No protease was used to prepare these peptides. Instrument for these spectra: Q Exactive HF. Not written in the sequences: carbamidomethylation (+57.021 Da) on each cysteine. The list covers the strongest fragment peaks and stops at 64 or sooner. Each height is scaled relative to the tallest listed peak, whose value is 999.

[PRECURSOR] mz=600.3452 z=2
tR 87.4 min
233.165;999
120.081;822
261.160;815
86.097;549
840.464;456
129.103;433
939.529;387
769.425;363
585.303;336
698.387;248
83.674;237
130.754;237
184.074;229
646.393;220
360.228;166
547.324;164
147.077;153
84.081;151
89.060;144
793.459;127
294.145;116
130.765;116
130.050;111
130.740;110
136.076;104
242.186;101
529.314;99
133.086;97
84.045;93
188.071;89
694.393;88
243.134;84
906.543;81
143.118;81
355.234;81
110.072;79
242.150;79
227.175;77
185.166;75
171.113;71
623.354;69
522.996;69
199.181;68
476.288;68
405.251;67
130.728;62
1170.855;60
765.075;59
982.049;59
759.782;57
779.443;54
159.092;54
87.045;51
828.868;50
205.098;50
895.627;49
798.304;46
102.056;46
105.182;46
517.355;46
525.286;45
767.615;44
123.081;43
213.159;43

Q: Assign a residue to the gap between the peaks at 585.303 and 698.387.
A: The gap is 113.084, which matches leucine or isoleucine (L/I), residue mass 113.084.

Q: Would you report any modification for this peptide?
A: No, there is none to report.

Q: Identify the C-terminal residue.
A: Residue: glutamine (Q).

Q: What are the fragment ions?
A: immonium Q-17 = 84.045, immonium K-17 = 84.081, immonium L/I = 86.097, immonium F = 120.081, y1-17 = 130.050, immonium Y = 136.076, internal VA-28 = 143.118, y1 = 147.077, internal VA = 171.113, internal LV-28 = 185.166, internal LV = 213.159, a2 = 233.165, internal VAA = 242.150, internal LK = 242.186, b2 = 261.160, y2 = 294.145, internal LVAA = 355.234, b3 = 360.228, internal LKY = 405.251, internal ALKY = 476.288, y4 = 585.303, y5 = 698.387, y6 = 769.425, y7 = 840.464, b8 = 906.543, y8 = 939.529

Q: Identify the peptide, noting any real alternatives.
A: FLVAALKYFQ
Match confidence: 99%

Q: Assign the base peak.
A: The ion a2 gives the peak at m/z 233.165; it corresponds to the first 2 residues (FL), charge 1+, minus CO.

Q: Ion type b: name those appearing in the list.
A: b2, b3 and b8.

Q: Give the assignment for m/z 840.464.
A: The signal at m/z 840.464 corresponds to y7, namely the last 7 residues (AALKYFQ), charge 1+.

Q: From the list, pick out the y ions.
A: y1, y2, y4, y5, y6, y7 and y8.